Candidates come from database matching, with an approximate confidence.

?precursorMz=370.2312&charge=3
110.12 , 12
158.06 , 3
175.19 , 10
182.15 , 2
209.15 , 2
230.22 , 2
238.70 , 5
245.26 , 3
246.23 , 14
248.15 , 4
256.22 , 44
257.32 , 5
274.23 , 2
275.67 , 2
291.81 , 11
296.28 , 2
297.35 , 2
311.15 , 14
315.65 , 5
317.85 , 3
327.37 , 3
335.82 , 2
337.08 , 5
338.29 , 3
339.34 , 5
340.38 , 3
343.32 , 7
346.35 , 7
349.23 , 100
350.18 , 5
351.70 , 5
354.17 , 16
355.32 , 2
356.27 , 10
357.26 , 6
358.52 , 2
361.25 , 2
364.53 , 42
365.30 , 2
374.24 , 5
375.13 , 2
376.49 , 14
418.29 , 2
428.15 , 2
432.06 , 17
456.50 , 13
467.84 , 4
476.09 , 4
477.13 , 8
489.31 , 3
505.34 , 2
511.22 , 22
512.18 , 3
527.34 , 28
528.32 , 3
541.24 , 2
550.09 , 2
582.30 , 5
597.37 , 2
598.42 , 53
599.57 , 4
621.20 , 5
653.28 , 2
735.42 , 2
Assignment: [TMT6plex]-LIAAHQAR (confidence 99%)
Modifications: a TMT 6/10/11-plex tag on the N-terminus
Precursor mass error: +0.2 ppm
Bond coverage: 7 of 7
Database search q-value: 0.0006
Source protein: Methionine synthase (PAPYR_5128, A0ABQ8UIL1)
Residues: 908-915
Measured neutral mass: 1107.672 Da
Assignments:
110.12 , 12 immonium H
158.06 , 3 unknown
175.19 , 10 y1
182.15 , 2 unknown
209.15 , 2 unknown
230.22 , 2 unknown
238.70 , 5 unknown
245.26 , 3 unknown
246.23 , 14 y2
248.15 , 4 unknown
256.22 , 44 y4 2+
257.32 , 5 unknown
274.23 , 2 unknown
275.67 , 2 unknown
291.81 , 11 y5 2+
296.28 , 2 unknown
297.35 , 2 unknown
311.15 , 14 unknown
315.65 , 5 unknown
317.85 , 3 unknown
327.37 , 3 y6 2+
335.82 , 2 unknown
337.08 , 5 unknown
338.29 , 3 unknown
339.34 , 5 unknown
340.38 , 3 unknown
343.32 , 7 b1
346.35 , 7 unknown
349.23 , 100 unknown
350.18 , 5 unknown
351.70 , 5 unknown
354.17 , 16 unknown
355.32 , 2 unknown
356.27 , 10 y3-H2O
357.26 , 6 unknown
358.52 , 2 unknown
361.25 , 2 unknown
364.53 , 42 parent-H2O 3+
365.30 , 2 unknown
374.24 , 5 y3
375.13 , 2 y3 13C
376.49 , 14 unknown
418.29 , 2 unknown
428.15 , 2 unknown
432.06 , 17 unknown
456.50 , 13 b2
467.84 , 4 b7 2+
476.09 , 4 unknown
477.13 , 8 unknown
489.31 , 3 unknown
505.34 , 2 unknown
511.22 , 22 y4
512.18 , 3 y4 13C
527.34 , 28 b3
528.32 , 3 b3 13C
541.24 , 2 unknown
550.09 , 2 unknown
582.30 , 5 y5
597.37 , 2 unknown
598.42 , 53 b4
599.57 , 4 b4 13C
621.20 , 5 unknown
653.28 , 2 unknown
735.42 , 2 unknown

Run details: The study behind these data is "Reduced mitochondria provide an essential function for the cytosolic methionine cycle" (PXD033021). Material from Paratrimastix pyriformis was analysed. The sample was digested using trypsin. The spectra come from Orbitrap Fusion, and fragmentation was by CID. MS2 resolution: low (0.5 m/z tolerance).